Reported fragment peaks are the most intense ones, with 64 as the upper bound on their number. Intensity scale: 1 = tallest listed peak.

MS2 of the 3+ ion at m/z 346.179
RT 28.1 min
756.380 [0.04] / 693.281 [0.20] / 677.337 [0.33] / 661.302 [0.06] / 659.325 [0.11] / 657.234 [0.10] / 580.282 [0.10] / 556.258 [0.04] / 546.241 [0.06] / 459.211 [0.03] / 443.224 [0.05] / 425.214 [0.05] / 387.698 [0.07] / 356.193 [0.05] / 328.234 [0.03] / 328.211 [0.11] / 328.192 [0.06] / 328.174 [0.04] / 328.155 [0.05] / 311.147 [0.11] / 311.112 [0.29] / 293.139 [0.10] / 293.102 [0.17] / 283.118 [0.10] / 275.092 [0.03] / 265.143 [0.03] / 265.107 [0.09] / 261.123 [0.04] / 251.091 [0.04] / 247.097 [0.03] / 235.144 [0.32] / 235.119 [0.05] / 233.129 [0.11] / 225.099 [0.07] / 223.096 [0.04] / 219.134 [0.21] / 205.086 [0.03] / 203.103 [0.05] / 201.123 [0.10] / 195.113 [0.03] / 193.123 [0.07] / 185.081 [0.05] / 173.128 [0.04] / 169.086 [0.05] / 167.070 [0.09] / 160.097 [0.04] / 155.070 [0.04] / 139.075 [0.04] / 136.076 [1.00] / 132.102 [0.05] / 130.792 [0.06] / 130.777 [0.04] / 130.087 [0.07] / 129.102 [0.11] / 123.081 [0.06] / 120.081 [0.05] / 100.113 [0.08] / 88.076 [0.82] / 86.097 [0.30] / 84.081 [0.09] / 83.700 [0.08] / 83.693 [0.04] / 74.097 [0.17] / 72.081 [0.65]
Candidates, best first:
- VYPPHSHSI | high, 99%
Formula: C48H69N13O13 | Calculated monoisotopic mass: 1035.5138 Da | Bond coverage: 7 of 8 | Protein: Signal transducer and activator of transcription 6 (STAT6, P42226) | Protein positions: 692-700 | Precursor neutral mass: 1035.515 Da | Residues whose order the peaks leave open: V1-Y2
Identified fragments:
136.076: Imm-Y
72.081: Imm-V
677.337: y6
235.144: a2
86.097: Imm-L/I
219.134: y2
659.325: y6-H2O
233.129: int. YP-CO
201.123: y2-H2O
580.282: y5
387.698: y7²⁺
225.099: int. HS
546.241: int. PHSHS
132.102: y1
425.214: y4-H2O
443.224: y4
356.193: y3
235.119: int. PH
261.123: int. YP
556.258: int. PPHSH
756.380: y7-H2O
195.113: int. PP
459.211: int. PHSH

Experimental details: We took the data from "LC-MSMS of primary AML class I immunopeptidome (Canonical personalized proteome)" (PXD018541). The origin of the sample is Homo sapiens. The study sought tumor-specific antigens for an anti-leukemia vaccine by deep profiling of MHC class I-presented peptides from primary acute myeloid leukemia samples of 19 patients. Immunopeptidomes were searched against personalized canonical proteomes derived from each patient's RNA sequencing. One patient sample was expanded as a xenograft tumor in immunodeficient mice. Recorded for this sample: material: leukemic blasts; clinical group: acute myeloid leukemia; extract: MHC class I peptides. Peptides analyzed as is, no protease digest. Instrument: Q Exactive HF.